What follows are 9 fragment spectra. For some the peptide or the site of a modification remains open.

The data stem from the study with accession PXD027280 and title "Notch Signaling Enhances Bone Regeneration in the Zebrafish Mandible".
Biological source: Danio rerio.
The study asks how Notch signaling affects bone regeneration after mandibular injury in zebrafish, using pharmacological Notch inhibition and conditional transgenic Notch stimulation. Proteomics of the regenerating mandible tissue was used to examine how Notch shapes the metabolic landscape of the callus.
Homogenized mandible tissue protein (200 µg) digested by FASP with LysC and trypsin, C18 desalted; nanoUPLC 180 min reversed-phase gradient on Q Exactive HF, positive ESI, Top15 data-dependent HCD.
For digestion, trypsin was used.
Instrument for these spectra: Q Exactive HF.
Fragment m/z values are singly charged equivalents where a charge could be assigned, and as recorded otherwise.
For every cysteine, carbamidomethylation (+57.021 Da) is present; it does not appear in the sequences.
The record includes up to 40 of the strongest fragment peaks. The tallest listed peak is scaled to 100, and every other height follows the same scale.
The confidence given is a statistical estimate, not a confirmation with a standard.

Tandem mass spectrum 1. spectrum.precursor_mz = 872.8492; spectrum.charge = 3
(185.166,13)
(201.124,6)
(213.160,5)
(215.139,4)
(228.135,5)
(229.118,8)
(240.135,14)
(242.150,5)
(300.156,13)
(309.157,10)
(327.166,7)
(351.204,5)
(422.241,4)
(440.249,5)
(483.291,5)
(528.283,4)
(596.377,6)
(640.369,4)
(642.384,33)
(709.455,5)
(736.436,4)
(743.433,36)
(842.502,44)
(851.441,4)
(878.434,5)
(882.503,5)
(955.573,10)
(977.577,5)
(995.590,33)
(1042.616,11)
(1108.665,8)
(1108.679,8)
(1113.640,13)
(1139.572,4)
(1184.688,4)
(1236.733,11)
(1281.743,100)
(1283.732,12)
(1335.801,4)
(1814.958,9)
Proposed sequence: LGALQLLSAGAIAGVPAASLVTPADVIK [0.99]
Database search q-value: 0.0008
Species: Danio rerio
Peaks accounted for: int LV-CO = 185.166, int LS = 201.124, int LV = 213.160, int AGV = 228.135, int PAA = 240.135, b3 = 242.150, int PAAS = 327.166, int PAASL = 440.249, b5 = 483.291, b6 = 596.377, y6 = 642.384, b7 = 709.455, y7 = 743.433, y8 = 842.502, y9 = 955.573, b11-H2O = 977.577, b11 = 995.590, y10 = 1042.616, b12 = 1108.679, y12 = 1184.688, b14 = 1236.733, y13 = 1281.743, b15 = 1335.801

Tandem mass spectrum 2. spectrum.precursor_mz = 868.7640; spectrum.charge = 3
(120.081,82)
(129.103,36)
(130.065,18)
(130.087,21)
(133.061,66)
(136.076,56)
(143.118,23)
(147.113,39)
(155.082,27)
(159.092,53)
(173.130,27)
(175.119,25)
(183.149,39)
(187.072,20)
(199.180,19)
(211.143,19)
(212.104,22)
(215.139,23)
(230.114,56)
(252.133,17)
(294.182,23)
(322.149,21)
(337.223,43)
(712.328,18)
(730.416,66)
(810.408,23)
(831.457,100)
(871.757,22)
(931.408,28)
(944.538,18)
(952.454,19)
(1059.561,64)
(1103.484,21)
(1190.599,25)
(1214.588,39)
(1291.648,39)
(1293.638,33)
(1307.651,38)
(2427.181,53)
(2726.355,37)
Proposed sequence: LTLM[+15.9949]CDQAPGPITMDLTGDLNALK [0.90]
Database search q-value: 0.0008
Species: Danio rerio
Peaks accounted for: y1-H2O = 129.103, y1-NH3 = 130.087, y1 = 147.113, b2 = 215.139, int PGP = 252.133, y7 = 730.416, y8 = 831.457, b8-H2O = 931.408, y9 = 944.538, y10 = 1059.561, b10 = 1103.484, y11 = 1190.599, y12 = 1291.648, y23-CH4SO = 2427.181

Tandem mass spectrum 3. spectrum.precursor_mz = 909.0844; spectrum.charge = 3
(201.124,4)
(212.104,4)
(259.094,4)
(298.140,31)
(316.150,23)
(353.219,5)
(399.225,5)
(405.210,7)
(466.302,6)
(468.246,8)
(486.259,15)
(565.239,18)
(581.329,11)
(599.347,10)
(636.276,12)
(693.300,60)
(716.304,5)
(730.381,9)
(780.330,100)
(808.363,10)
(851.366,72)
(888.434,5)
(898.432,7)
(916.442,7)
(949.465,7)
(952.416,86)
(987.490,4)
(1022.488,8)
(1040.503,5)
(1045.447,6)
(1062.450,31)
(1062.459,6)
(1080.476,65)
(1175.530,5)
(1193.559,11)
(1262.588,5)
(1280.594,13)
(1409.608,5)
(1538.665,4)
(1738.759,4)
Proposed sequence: DSILGLMWAAEEESLQTASGACTER [0.50] or DSILGLMWAAEEESIQTASGACTER [0.50]
Peaks accounted for for the leading candidate: int SI = 201.124, int EE = 259.094, b3-H2O = 298.140, b3 = 316.150, y3 = 405.210, b5-H2O = 468.246, b5 = 486.259, y4 = 565.239, b6-H2O = 581.329, b6 = 599.347, y5 = 636.276, y6 = 693.300, b7 = 730.381, y7 = 780.330, y8 = 851.366, y9 = 952.416, b9 = 987.490, y10-H2O = 1062.459, y10 = 1080.476, y11 = 1193.559, y12-H2O = 1262.588, y12 = 1280.594, y14 = 1538.665, y16 = 1738.759

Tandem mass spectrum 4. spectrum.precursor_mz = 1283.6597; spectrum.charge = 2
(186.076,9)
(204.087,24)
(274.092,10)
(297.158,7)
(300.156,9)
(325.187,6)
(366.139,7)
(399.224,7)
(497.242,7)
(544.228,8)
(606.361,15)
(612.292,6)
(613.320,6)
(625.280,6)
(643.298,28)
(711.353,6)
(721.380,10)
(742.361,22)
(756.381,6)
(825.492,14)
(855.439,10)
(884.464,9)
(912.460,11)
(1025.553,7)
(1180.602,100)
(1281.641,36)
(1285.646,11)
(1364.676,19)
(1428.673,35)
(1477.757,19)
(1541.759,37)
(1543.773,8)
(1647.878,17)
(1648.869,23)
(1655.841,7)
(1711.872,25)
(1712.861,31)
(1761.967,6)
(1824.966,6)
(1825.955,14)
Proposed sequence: GELEDVVLGLLM[+15.9949]TPAQYDAFQLK [0.99]
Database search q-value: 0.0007
Species: Danio rerio
Peaks accounted for: int PAQ = 297.158, b3 = 300.156, b5 = 544.228, y5 = 606.361, b6-H2O = 625.280, b6 = 643.298, y6 = 721.380, b7 = 742.361, b8 = 855.439, y7 = 884.464, b9 = 912.460, b10 = 1025.553, y10 = 1180.602, y11 = 1281.641, b12 = 1285.646, y12-CH4SO = 1364.676, y12 = 1428.673, y13 = 1541.759, y15-CH4SO = 1647.878, y15-CH4SO 13C = 1648.869, y15 = 1711.872, y15 13C = 1712.861, y16 = 1824.966

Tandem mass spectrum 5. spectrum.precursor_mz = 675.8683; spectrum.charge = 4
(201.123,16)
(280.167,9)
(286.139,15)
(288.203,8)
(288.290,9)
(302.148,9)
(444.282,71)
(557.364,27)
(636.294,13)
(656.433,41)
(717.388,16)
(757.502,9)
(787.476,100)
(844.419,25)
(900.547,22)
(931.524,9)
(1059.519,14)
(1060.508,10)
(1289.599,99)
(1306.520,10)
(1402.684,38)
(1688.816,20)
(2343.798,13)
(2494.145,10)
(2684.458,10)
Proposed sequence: TPEEIRDAFTELLGDIIMVIPSIK [0.90]
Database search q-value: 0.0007
Species: Danio rerio
Peaks accounted for: int SI = 201.123, int LGD = 286.139, y4 = 444.282, y5 = 557.364, b11-H2O 2+ = 636.294, y6 = 656.433, y7 = 787.476, b15 2+ = 844.419, y8 = 900.547, b9 = 1059.519, b11 = 1289.599, b12 = 1402.684

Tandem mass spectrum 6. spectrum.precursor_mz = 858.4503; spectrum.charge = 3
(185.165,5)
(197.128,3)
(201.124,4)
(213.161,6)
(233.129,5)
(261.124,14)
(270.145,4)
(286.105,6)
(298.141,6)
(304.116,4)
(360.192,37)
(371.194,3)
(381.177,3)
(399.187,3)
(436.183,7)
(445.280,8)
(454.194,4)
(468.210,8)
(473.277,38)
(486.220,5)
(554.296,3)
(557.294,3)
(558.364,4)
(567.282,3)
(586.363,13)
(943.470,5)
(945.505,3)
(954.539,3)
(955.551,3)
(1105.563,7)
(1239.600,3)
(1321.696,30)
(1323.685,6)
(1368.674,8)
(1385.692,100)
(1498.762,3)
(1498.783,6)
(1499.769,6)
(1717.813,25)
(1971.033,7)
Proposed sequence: ESSLSVPYVIIPMTLGNHM[+15.9949]IEVK [0.60]
Peaks accounted for: b3-H2O = 286.105, b3 = 304.116, int VPY = 360.192, b4-H2O = 399.187, int PYVI = 473.277, b5-H2O = 486.220, int PYVII = 586.363, y8 = 943.470, y12-CH4SO = 1321.696, y12-NH3 = 1368.674, y12 = 1385.692, y13 = 1498.783, b14-H2O = 1499.769, y17 = 1971.033

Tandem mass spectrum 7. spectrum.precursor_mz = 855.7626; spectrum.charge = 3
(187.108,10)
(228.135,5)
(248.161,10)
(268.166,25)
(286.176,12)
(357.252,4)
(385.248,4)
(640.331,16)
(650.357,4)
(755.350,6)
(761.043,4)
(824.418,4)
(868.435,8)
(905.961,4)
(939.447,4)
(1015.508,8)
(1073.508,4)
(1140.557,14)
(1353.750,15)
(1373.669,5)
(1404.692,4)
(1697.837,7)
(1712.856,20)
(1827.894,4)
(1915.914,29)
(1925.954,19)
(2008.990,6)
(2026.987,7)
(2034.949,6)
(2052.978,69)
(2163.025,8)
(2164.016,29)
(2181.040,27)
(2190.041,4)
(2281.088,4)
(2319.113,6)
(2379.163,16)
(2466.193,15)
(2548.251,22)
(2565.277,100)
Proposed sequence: VSVVQHSDRPSPNFFLDTYQTK [0.99]
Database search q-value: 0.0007
Species: Danio rerio
Peaks accounted for: b2 = 187.108, int VQ = 228.135, y2 = 248.161, b3-H2O = 268.166, b3 = 286.176, a4 = 357.252, b4 = 385.248, y5 = 640.331, b6 = 650.357, y6 = 755.350, y7 = 868.435, b16 2+ = 905.961, y8 = 1015.508, y19 2+ = 1140.557, y11 = 1373.669, b15 = 1697.837, y16 = 1915.914, b17 = 1925.954, b18-H2O = 2008.990, b18 = 2026.987, y17-H2O = 2034.949, y17 = 2052.978, y18-H2O = 2163.025, y18-NH3 = 2164.016, y18 = 2181.040, b19 = 2190.041, y20 = 2379.163, y21 = 2466.193, prec = 2565.277

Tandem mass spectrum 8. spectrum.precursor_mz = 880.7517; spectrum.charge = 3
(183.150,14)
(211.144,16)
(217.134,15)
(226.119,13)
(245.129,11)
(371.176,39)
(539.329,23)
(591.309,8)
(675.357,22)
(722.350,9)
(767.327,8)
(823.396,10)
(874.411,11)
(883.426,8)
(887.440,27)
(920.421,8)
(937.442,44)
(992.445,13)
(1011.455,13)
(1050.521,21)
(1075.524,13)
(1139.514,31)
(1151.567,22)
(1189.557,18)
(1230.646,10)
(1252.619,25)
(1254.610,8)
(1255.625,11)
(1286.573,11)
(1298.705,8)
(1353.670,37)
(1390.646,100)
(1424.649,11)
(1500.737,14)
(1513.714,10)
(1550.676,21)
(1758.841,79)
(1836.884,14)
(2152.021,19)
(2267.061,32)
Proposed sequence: FPQDSLDAHQFTTTINTMSDNKK isolated at M+1 [0.90]
Peaks accounted for: a2 = 217.134, int PQ = 226.119, b2 = 245.129, y5 = 591.309, y6 = 722.350, y7 = 823.396, y15 2+ = 883.426, y8-NH3 = 920.421, y8 = 937.442, b9 = 1011.455, y9 = 1050.521, b10 = 1139.514, y10 = 1151.567, y21-NH3 2+ = 1189.557, y11 = 1252.619, b11 = 1286.573, y12 = 1353.670, y13 = 1500.737, y16 = 1836.884, y19 = 2152.021, y20 = 2267.061

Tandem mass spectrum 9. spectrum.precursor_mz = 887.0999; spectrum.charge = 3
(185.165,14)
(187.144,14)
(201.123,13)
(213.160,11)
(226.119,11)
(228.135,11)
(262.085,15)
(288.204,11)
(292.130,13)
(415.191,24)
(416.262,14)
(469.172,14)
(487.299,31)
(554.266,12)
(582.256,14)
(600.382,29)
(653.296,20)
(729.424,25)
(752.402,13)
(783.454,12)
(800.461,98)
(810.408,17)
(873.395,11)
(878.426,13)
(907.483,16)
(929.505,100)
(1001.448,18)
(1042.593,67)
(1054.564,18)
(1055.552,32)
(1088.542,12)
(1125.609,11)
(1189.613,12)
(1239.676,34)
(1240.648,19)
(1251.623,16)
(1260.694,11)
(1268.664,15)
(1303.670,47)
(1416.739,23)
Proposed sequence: YSAM[+15.9949]LAGYQNQINM[+15.9949]LEAELAQLR [0.99]
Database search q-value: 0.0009
Species: Danio rerio
Peaks accounted for: int IN = 228.135, int NM[+15.9949] = 262.085, y2 = 288.204, int YQ = 292.130, y3 = 416.262, b4 = 469.172, y4 = 487.299, a5 = 554.266, b5 = 582.256, y5 = 600.382, b6 = 653.296, y6 = 729.424, y7 = 800.461, b8 = 873.395, y8 = 929.505, b9 = 1001.448, y9 = 1042.593, y10 = 1189.613, y11-CH4SO = 1239.676, y11 = 1303.670, y12 = 1416.739